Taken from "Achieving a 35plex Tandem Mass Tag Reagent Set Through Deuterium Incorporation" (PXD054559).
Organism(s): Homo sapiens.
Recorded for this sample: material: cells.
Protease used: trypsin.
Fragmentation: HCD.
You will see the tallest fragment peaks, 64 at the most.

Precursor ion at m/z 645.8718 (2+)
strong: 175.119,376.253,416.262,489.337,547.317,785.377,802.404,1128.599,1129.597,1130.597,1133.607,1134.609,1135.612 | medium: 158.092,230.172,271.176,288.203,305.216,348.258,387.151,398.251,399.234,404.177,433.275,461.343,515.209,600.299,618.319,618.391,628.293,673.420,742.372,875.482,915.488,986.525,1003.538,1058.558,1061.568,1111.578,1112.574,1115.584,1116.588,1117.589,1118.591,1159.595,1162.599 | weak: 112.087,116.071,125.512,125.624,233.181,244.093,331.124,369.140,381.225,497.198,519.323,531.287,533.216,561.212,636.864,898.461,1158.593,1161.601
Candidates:
#1 (tmtpro)-AIPSSDQIR - 99%
Source protein: Protein ERGIC-53 (LMAN1, P49257)
Location: 73-81
Taxon: Homo sapiens
Neutral mass: 1289.729 Da
Specificity: one end was not made by the enzyme
Residues the ladder does not order: P3-S4
Assigned peaks: y_3 (416.262) | b_2 (489.337) | y_7 (802.404) | b_1 (376.253) | y_1 (175.119) | y_7-17 (785.377) | b_6 (875.482) | y_8 (915.488) | int. PSSD (387.151) | int. PSSDQ (515.209) | int. PSSDQI (628.293) | a_1 (348.258) | y_1-17 (158.092) | b_7 (1003.538) | a_2 (461.343) | cleaved tag (305.216) | y_3-18 (398.251) | y_3-17 (399.234) | b_4 (673.420) | y_2-17 (271.176) | y_2 (288.203) | y_5 (618.319) | y_8-17 (898.461) | immonium R-17 (112.087) | int. SDQ (331.124) | precursor-18^2+ (636.864) | y_4 (531.287)